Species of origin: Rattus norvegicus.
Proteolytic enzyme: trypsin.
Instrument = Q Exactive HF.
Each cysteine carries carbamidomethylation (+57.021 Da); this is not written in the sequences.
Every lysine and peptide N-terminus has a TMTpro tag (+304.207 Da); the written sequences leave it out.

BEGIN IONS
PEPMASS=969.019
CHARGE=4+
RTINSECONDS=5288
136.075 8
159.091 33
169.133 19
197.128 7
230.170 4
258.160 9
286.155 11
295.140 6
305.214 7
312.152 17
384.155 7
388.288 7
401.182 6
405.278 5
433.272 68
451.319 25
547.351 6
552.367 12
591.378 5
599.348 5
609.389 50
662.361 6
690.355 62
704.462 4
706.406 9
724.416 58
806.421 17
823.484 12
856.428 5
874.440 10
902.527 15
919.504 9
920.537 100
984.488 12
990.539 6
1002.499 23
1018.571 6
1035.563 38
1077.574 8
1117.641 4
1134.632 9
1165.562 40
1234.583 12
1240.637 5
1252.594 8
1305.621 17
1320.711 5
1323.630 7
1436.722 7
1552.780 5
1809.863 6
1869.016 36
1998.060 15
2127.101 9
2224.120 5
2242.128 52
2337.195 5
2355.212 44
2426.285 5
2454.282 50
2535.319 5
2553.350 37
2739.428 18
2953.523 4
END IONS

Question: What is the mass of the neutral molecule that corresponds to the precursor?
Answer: That works out to 3872.047 Da: (m/z − 1.00728) × 4.

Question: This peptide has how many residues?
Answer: It has 26 residues.

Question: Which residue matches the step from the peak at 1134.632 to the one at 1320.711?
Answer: They sit 186.079 apart, and that matches tryptophan (W) (residue mass 186.079).

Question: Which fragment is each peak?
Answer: 451.319 y1, 552.367 y2, 609.389 y3, 724.416 y4, 823.484 y5, 920.537 y6, 1035.563 y7, 1134.632 y8, 1320.711 y9, 433.272 b1, 690.355 b3, 874.440 b5, 1002.499 b6, 1165.562 b7, 1252.594 b8, 1323.630 b9, 1436.722 b10, 1869.016 b11, 1998.060 b12, 2127.101 b13, 2242.128 b14, 2355.212 b15, 2454.282 b16, 2553.350 b17, 2739.428 b18, 2953.523 b20, 591.378 y3-H2O, 706.406 y4-H2O, 902.527 y6-H2O, 856.428 b5-H2O, 984.488 b6-H2O, 1234.583 b8-H2O, 1305.621 b9-H2O, 2224.120 b14-H2O, 2337.195 b15-H2O, 2535.319 b17-H2O, 405.278 a1, 662.361 a3, 2426.285 a16, 169.133 internal PV-CO, 197.128 internal PV, 258.160 internal VW-CO, 286.155 internal VW, 401.182 internal WVD, 704.462 internal SAIK, 806.421 internal KEED, 136.075 imm. Y, 159.091 imm. W, 305.214 tag ion

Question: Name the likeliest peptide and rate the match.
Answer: QPCPSQYSAIKEEDLVVWVDPVDGTK
Confidence: 0.99
Other contenders: none

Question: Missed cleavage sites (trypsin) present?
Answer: 1, on the C-terminal side of K11.

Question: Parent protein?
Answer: 3'(2'),5'-bisphosphate nucleotidase 1 (Bpnt1, Q9Z1N4), residues 98 to 123.